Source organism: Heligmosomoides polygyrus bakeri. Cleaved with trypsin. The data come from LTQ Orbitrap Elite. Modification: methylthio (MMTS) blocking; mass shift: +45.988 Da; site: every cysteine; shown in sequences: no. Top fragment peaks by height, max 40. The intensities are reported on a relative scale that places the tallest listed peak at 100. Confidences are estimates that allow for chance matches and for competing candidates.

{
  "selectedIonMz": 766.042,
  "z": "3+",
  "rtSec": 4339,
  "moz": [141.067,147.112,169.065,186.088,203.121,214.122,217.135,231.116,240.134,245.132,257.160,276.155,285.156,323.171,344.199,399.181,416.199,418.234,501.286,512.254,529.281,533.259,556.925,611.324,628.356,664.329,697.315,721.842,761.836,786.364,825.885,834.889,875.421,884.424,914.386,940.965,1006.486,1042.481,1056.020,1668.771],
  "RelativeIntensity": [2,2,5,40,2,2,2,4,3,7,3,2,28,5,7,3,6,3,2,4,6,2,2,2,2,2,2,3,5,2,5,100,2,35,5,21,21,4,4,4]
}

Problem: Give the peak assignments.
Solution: 147.11 = y1 +K | 276.16 = y2 +E | 418.23 = y4 +AA | 533.26 = y5 +D | 914.39 = y8 +HED | 1042.48 = y9 +K | 664.33 = y12++ +ATI | 721.84 = y13++ +D | 786.36 = y14++ +E | 1668.77 = y15 +P | 834.89 = y15++ | 884.42 = y16++ +V | 940.97 = y17++ +L | 1006.49 = y18++ +M | 1056.02 = y19++ +V | 186.09 = b2 +AN | 285.16 = b3 +V | 416.20 = b4 +M | 529.28 = b5 +L | 628.36 = b6 +V | 825.89 = y15-H2O++ | 875.42 = y16-H2O++ | 512.25 = b5-NH3 | 611.32 = b6-NH3 | 257.16 = a3 | 501.29 = a5 | 203.12 = internal VM-CO | 231.12 = internal VM | 245.13 = internal ML | 344.20 = internal VML

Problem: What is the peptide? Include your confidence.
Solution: ANVMLVPEDATIKHEDDAAEK 0.99